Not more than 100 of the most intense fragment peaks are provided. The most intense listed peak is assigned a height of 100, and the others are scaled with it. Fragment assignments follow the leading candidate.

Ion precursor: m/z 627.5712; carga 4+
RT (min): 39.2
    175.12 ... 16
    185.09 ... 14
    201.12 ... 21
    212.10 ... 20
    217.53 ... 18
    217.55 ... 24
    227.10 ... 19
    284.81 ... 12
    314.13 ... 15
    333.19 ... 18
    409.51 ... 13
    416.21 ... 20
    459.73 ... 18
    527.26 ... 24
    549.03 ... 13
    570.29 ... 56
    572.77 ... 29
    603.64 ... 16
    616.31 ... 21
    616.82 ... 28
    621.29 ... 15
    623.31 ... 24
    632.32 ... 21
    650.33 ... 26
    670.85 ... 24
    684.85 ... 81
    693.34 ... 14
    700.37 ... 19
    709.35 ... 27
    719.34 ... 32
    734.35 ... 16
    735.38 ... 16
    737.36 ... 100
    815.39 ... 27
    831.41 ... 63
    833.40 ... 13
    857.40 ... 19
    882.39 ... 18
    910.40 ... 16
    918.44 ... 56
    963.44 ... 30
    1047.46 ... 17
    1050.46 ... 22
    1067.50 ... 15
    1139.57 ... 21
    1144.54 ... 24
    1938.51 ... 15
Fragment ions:
y1 175.12
b13^3 527.26
y9^2 570.29
b10^2 616.31
b10^2 iso1 616.82
parent-NH3^4 623.31
b11^2 684.85
y5 700.37
y6 815.39
b17^2 1067.50
y9 1139.57
Call: RNPRPATYQFHPNLDYYKAR 0.90
Mods: none; Formula: C114H167N35O30; Calculated monoisotopic mass: 2506.2618 Da; Error: -2.4 ppm; Share of listed intensity explained: 28%; Backbone bonds with an ion: 7 of 19; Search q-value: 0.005; Species: Mus musculus; Order not shown by the fragments: R1-F10, P12-N13, K18-A19
Apparently also in the isolation window: RTGFSTSPESPYTHWK/3 at m/z 627.64, with y5 734.35, y6 831.41, y7 918.44, b9 963.44

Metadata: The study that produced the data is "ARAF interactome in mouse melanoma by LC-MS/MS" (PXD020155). Species: Mus musculus. Experimental condition: strain: NRAS-mutated mouse melanoma cells; material: cultured melanoma cells; medium: HAM F-12 with 10% fetal bovine serum; extract: anti-ARAF immunoprecipitation, on-bead tryptic digest. Proteins were subjected to digestion with trypsin. MS2 spectra: HCD, acquired on Q Exactive HF-X.